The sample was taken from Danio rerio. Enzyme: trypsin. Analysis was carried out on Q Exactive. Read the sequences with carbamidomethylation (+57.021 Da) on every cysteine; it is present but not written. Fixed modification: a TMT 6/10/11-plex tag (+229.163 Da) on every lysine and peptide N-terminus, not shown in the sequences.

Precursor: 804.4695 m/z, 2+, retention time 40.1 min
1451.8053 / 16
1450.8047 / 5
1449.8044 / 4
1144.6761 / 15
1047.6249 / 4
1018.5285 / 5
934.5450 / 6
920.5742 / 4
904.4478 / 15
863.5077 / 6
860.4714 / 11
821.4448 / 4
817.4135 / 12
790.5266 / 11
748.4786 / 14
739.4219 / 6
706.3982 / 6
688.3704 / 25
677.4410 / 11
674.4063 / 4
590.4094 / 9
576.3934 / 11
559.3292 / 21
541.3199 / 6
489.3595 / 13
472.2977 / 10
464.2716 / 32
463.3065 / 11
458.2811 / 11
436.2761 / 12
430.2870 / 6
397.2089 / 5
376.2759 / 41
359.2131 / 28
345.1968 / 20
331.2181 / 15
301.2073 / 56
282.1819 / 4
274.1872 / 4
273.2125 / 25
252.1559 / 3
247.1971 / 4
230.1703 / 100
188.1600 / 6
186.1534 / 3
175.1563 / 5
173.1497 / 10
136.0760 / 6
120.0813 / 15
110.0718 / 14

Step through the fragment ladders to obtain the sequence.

Charge 2+ and m/z 804.4695 put the neutral mass of the precursor at 1606.924 Da.

The y ions, taken from the C-terminus, build up from water plus a proton (19.018):
y1 376.2759: +357.2581 = K(+229.16)
y2 463.3065: +87.0306 = S
y3 576.3934: +113.0869 = L/I
y4 677.4410: +101.0476 = T
y5 748.4786: +71.0376 = A
y6 863.5077: +115.0291 = D
y7 934.5450: +71.0373 = A
y8 1047.6249: +113.0799 = L/I
y9 1144.6761: +97.0512 = P
Step from the final y ion to the whole peptide (MH+): 463.26 = a mass that would fit A + Y, or F + S, or H + P, after taking off the terminal +229.16

Beginning at a proton (1.007), read the b ions from the N-terminus:
b1 301.2073: +300.2000 = A with the terminal +229.16
b2 464.2716: +163.0643 = Y
b4 674.4063: +210.1347 = a mass that would fit L/I + P
b? 860.4714: +186.0651 = a mass that would fit W, or A + D, or E + G

The match is AYPLADATLSK (calculated mass 1606.934 Da). These steps cannot tell L from I.

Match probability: 0.99
Peaks accounted for:
m/z 376.2759: y1
m/z 463.3065: y2
m/z 576.3934: y3
m/z 677.4410: y4
m/z 748.4786: y5
m/z 863.5077: y6
m/z 934.5450: y7
m/z 1047.6249: y8
m/z 1144.6761: y9
m/z 301.2073: b1
m/z 464.2716: b2
m/z 674.4063: b4
m/z 860.4714: b6
m/z 273.2125: a1
m/z 436.2761: a2
m/z 282.1819: PLA internal
m/z 397.2089: PLAD internal
m/z 136.0760: imm(Y)
m/z 230.1703: whole tag